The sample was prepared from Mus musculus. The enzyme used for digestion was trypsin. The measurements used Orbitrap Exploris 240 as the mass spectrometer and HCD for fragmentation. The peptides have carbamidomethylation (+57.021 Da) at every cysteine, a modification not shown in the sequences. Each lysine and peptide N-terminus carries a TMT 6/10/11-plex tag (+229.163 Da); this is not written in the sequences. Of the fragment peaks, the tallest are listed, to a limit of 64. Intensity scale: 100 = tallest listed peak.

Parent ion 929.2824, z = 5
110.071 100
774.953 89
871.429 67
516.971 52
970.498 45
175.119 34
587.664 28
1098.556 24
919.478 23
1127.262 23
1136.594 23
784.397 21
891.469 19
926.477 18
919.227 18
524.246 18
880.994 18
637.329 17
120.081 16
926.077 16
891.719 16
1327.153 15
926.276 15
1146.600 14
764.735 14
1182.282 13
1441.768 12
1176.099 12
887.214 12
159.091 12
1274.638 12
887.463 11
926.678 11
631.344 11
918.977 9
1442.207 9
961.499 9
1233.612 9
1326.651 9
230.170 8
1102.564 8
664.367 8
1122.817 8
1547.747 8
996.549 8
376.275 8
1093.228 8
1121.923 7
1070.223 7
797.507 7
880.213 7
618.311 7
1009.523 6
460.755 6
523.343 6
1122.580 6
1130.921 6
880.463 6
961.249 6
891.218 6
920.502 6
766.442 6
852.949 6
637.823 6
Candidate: RNPQTHLKDPDMVWDFWSLRPESLHQVSFLFSDR
Confidence: probable
Mods: only the fixed ones; Formula: C206[13C]8H319N55[15N]2O57S; Explained intensity: 67%; Bonds covered: 16 of 33; Precursor neutral mass: 4641.376 Da; Residues whose order the peaks leave open: R1-D9, P10-D11, S18-L24, F31-D33
What each peak is: 110.071 H immonium, 120.081 F immonium, 159.091 W immonium, 175.119 y1, 230.170 whole tag, 516.971 b9 3+, 524.246 y4, 587.664 b11 3+, 618.311 y10 2+, 631.344 b12 3+, 637.329 y5, 664.367 b13 3+, 764.735 b15 3+, 766.442 b9-NH3 2+, 774.953 b9 2+, 784.397 y6, 871.429 y7, 880.994 b11 2+, 970.498 y8, 1009.523 y17 2+, 1098.556 y9, 1102.564 y18 2+, 1136.594 b24 3+, 1146.600 b15 2+, 1176.099 y19 2+, 1182.282 b25 3+, 1233.612 y20 2+, 1326.651 y21 2+, 1327.153 y21 2+ M+1, 1547.747 y25 2+